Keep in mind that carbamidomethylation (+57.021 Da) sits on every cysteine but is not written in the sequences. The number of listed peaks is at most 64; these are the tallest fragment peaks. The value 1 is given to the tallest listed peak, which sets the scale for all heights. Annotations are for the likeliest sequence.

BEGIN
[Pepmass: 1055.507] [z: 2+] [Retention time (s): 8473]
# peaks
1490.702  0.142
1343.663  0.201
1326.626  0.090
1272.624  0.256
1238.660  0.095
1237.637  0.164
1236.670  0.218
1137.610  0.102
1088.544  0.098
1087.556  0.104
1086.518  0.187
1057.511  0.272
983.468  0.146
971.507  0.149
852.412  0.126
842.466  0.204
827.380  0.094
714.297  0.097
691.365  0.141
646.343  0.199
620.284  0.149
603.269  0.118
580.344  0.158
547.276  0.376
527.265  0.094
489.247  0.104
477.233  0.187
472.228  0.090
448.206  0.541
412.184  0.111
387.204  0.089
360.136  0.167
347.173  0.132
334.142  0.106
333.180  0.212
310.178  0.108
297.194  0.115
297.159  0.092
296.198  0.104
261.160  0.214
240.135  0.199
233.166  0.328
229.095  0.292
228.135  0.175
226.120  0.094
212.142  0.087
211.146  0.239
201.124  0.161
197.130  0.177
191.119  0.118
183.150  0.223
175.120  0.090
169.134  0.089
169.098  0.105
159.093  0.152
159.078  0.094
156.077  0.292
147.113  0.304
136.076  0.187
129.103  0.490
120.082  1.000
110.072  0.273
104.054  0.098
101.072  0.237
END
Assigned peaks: 104.054 (M immonium) | 120.082 (F immonium) | 129.103 (y1-18) | 147.113 (y1) | 159.093 (W immonium) | 169.134 (int. PV-28) | 197.130 (int. PV) | 228.135 (int. IN) | 229.095 (int. NN) | 233.166 (a2) | 261.160 (b2) | 296.198 (int. PVV) | 333.180 (y3) | 360.136 (int. NNM) | 448.206 (y4) | 472.228 (b4-17) | 489.247 (b4) | 547.276 (y5) | 603.269 (b5-17) | 620.284 (b5) | 646.343 (y6) | 842.466 (y8) | 971.507 (y9) | 1272.624 (y11) | 1326.626 (y12-17) | 1343.663 (y12) | 1490.702 (y13)
Best match: FINNMFAWDEPVVVN(deam)GEK
ID confidence: 99%
Mods: deamidation on N15 | Molecular formula: C97H140N22O29S | Explained intensity: 54% | Bonds covered: 12 of 17 | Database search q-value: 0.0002

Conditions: The sample under study is from Candida albicans. Sample details: material: isolated mitochondria; extract: FASP trypsin digest. Proteins were subjected to digestion with trypsin. The measurements used LTQ Orbitrap Elite as the mass spectrometer and HCD for fragmentation.